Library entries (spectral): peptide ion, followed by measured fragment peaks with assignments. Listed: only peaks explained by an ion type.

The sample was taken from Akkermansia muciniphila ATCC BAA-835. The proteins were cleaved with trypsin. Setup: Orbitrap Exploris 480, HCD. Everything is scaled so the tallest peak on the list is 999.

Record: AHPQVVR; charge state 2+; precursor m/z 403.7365
110.07 53 immonium H
175.12 107 y1
181.11 157 a2
209.10 441 b2
226.12 39 int. PQ
291.17 11 y5-NH3++
299.69 53 y5++
325.19 38 int. PQV
368.22 37 y6++
373.26 18 y3
424.25 16 int. PQVV
501.31 34 y4
581.34 45 y5-NH3
598.37 999 y5
Posterior probability: 0.99

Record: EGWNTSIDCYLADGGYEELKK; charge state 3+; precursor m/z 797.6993
102.06 95 a1
129.10 311 y1-H2O
136.08 569 immonium Y
147.11 128 y1
159.09 999 immonium W
216.10 150 int. NT
275.21 124 y2
301.13 114 int. WN
355.14 154 b3-H2O
373.15 74 b3
382.11 96 int. DCY
388.29 118 y3
462.25 123 y8++
469.18 79 b4-H2O
495.19 100 int. IDCY
517.34 97 y4
519.76 107 y9++
555.28 127 y10++
570.23 164 b5-H2O
611.82 77 y11++
646.37 97 y5
744.85 74 y13++
802.37 173 y14++
809.44 83 y6
858.91 111 y15++
859.42 143 y15++ 13C
866.46 116 y7
902.44 417 y16++
923.48 576 y8
952.96 202 y17++
1001.47 130 y18-NH3++
1009.97 130 y18++
1010.48 191 y18++ 13C
1038.51 746 y9
1109.55 985 y10
1222.63 332 y11
1385.70 108 y12
1603.75 108 y14
Posterior probability: 0.99

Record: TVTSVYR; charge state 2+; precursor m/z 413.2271
112.09 36 immonium R-NH3
136.08 27 immonium Y
158.09 54 y1-NH3
173.13 753 a2
175.12 294 y1
201.12 146 b2
304.16 71 y5-H2O++
321.16 63 y2-NH3
338.18 34 y2
353.70 22 y6-H2O++
437.25 53 y3
524.28 155 y4
607.32 28 y5-H2O
608.31 28 y5-NH3
625.33 999 y5
724.40 28 y6
Posterior probability: 0.99